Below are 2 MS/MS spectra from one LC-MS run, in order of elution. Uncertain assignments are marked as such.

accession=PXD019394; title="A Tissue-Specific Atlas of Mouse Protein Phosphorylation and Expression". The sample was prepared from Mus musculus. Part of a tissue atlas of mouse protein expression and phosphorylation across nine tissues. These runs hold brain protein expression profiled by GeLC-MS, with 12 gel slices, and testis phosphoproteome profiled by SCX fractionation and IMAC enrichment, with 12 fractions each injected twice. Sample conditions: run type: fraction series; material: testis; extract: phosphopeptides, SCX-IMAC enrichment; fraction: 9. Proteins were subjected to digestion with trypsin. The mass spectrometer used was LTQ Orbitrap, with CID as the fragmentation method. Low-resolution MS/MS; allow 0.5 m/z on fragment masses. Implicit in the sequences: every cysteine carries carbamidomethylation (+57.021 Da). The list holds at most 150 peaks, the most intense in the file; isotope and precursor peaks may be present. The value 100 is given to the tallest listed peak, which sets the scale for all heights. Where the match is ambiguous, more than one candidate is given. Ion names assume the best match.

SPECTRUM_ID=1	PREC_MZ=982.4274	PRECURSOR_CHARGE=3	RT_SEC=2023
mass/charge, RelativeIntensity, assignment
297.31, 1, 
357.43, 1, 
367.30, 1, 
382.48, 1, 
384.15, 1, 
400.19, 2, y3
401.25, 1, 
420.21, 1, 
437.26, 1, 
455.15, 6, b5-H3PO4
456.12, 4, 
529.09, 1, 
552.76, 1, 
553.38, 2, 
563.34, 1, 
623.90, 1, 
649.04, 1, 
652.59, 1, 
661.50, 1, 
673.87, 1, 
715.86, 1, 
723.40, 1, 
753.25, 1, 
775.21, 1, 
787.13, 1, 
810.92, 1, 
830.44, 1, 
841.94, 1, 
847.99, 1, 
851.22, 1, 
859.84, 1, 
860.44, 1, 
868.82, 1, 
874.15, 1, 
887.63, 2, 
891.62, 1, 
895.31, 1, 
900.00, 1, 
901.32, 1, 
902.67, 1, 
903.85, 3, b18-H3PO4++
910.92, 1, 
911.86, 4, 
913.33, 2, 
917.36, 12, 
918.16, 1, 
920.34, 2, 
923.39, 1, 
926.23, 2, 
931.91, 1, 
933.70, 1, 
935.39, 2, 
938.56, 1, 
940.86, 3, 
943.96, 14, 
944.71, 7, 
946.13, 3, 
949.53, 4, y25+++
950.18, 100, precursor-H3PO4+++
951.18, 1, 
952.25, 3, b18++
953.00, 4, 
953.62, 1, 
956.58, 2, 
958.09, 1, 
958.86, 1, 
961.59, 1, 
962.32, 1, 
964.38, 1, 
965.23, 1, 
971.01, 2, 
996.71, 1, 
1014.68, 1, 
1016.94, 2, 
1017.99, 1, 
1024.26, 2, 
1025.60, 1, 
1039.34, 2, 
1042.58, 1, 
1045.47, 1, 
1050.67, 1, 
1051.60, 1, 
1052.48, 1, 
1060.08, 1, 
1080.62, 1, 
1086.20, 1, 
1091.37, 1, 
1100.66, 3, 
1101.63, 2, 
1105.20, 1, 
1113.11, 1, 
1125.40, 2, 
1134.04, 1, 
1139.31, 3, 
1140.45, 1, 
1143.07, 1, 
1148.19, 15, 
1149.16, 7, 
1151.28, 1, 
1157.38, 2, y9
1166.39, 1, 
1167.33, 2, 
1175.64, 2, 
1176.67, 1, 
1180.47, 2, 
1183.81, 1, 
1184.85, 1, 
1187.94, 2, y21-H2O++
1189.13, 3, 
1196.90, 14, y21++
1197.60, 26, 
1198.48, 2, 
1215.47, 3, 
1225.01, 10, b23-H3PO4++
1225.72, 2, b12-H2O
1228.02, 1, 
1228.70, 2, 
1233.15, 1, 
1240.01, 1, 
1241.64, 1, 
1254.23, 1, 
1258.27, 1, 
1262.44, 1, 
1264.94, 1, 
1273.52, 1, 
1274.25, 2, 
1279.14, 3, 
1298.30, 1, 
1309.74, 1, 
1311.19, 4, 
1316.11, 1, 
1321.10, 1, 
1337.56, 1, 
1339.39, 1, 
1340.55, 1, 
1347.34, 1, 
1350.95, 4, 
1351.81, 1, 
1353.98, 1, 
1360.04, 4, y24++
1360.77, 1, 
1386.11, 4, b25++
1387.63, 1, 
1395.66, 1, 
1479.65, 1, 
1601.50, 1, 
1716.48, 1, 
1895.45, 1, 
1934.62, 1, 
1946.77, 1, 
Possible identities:
  VKS(ph)GTPPRPGSVTNMQADECTAT(ph)PQR | 45%
  VKSGT(ph)PPRPGSVTNMQADECTAT(ph)PQR | 25%
  VKSGTPPRPGS(ph)VTNMQADECTAT(ph)PQR | 10%
  VKS(ph)GTPPRPGSVTNMQADECT(ph)ATPQR | 5%
Species: Mus musculus
Observed mass: 2944.260 Da

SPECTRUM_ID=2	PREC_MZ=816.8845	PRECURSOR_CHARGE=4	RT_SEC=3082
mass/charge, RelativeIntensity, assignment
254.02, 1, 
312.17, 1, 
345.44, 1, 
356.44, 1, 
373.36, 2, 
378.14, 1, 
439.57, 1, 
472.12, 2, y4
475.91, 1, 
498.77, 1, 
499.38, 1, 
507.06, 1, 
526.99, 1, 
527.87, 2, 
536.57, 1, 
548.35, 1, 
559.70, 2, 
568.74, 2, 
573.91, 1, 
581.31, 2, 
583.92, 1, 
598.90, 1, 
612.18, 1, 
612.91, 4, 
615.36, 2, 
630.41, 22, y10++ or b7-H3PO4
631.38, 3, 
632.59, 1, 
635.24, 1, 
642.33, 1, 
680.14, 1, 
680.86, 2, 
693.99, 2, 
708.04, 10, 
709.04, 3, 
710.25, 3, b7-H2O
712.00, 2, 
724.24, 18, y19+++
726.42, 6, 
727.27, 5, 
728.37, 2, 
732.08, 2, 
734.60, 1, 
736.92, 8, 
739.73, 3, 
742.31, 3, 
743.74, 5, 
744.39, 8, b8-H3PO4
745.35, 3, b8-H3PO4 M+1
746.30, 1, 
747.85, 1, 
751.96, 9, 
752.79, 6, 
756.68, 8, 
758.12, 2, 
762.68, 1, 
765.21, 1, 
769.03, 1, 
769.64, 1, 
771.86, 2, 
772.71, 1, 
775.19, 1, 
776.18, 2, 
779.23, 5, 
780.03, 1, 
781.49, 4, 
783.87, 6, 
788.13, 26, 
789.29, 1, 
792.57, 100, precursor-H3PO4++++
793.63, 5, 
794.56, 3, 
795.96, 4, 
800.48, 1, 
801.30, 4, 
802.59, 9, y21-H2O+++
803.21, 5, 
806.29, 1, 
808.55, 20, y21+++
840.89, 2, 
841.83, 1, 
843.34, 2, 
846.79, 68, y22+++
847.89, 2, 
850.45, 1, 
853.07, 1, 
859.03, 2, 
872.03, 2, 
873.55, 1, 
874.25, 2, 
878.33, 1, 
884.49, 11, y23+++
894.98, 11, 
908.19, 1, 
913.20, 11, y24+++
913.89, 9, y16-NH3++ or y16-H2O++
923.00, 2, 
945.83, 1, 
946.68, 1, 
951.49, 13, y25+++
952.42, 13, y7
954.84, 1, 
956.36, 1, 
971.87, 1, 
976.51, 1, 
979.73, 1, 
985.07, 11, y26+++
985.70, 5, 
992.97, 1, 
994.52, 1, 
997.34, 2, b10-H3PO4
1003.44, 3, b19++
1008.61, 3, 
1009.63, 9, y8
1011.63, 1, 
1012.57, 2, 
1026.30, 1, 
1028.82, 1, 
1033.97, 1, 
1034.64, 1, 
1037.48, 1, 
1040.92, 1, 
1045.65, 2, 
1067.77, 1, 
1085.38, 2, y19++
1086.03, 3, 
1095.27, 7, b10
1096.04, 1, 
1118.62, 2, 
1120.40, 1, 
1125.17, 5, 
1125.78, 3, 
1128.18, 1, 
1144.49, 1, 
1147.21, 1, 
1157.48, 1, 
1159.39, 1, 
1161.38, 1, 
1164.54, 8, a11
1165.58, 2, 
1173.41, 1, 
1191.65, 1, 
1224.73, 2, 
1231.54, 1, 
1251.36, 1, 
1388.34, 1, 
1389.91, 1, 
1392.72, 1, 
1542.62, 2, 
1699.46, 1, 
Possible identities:
  S(ph)GSTDSLNPRPQTTISPADLHGMWYPTVR | 50%
  SGS(ph)TDSLNPRPQTTISPADLHGMWYPTVR | 20%
  SGST(ph)DSLNPRPQTTISPADLHGMWYPTVR | 10%
  SGSTDSLNPRPQTTIS(ph)PADLHGMWYPTVR | 5%
Species: Mus musculus
Observed mass: 3263.509 Da